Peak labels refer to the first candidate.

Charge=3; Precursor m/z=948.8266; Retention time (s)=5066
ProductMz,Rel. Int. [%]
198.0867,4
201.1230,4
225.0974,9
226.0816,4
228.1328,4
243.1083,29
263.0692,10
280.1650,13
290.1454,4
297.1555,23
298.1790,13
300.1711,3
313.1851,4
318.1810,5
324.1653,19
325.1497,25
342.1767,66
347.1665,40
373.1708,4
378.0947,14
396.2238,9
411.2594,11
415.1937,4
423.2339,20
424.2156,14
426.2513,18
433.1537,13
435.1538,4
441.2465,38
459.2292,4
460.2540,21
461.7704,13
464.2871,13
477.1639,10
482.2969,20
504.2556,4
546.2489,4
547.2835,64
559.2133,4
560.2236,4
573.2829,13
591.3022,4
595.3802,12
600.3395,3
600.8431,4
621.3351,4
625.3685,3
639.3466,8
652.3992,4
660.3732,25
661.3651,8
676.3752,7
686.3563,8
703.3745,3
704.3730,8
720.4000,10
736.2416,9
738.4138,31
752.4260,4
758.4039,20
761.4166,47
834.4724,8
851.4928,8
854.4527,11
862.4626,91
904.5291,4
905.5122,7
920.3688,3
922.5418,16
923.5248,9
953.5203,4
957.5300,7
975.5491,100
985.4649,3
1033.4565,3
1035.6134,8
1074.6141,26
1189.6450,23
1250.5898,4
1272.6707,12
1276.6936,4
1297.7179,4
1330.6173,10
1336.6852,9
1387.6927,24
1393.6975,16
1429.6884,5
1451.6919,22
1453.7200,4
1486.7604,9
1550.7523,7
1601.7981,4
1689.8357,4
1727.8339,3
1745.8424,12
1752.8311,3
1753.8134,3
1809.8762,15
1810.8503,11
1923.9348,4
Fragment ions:
m/z 290.1454: y2 +DR
m/z 347.1665: y3 +G
m/z 460.2540: y4 +L
m/z 547.2835: y5 +S
m/z 660.3732: y6 +L
m/z 761.4166: y7 +T
m/z 862.4626: y8 +T
m/z 975.5491: y9 +L
m/z 1074.6141: y10 +V
m/z 1189.6450: y11 +D
m/z 1336.6852: y12 +M[Oxidation]
m/z 1451.6919: y13 +D
m/z 1550.7523: y14 +V
m/z 1752.8311: y16 +SD
m/z 1809.8762: y17 +G
m/z 243.1083: b2 +QN
m/z 342.1767: b3 +V
m/z 441.2465: b4 +V
m/z 639.3466: b6 +PT
m/z 738.4138: b7 +V
m/z 851.4928: b8 +L
m/z 922.5418: b9 +A
m/z 1035.6134: b10 +L
m/z 957.5300: y9-H2O
m/z 1272.6707: y12-CH4SO
m/z 1601.7981: y15-CH4SO
m/z 225.0974: b2-H2O
m/z 226.0816: b2-NH3
m/z 324.1653: b3-H2O
m/z 325.1497: b3-NH3
m/z 423.2339: b4-H2O
m/z 424.2156: b4-NH3
m/z 621.3351: b6-H2O
m/z 720.4000: b7-H2O
m/z 834.4724: b8-NH3
m/z 904.5291: b9-H2O
m/z 905.5122: b9-NH3
m/z 1276.6936: b13-H2O
m/z 1753.8134: b17-NH3
m/z 201.1230: int. TV
m/z 263.0692: int. DM[Oxidation]
m/z 313.1851: int. NVV
m/z 373.1708: int. LGSD
m/z 378.0947: int. DM[Oxidation]D
m/z 411.2594: int. PTVL
m/z 477.1639: int. DVDM[Oxidation]
m/z 482.2969: int. PTVLA
m/z 595.3802: int. PTVLAL
Possible peptides:
  QNVVPTVLALGSDVDM[Oxidation]DVLTTLSLGDR	very high, 99%
Mods: oxidation on M16 | Theoretical neutral mass: 2843.4586 Da | Precursor error: -0.2 ppm | Bond coverage: 22 of 26 | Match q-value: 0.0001 | Source protein: Collagen alpha-2(VI) chain (COL6A2, P12110) | Residues: 967-993 | Taxon: Homo sapiens | Residues whose order the peaks leave open: Q1-N2, P5-T6, S12-D13, D26-R27

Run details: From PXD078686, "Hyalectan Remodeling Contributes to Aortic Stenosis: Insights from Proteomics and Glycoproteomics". This one is from Homo sapiens. Protease for the digest: trypsin. Mass spectrometer Q Exactive HF, fragmentation HCD.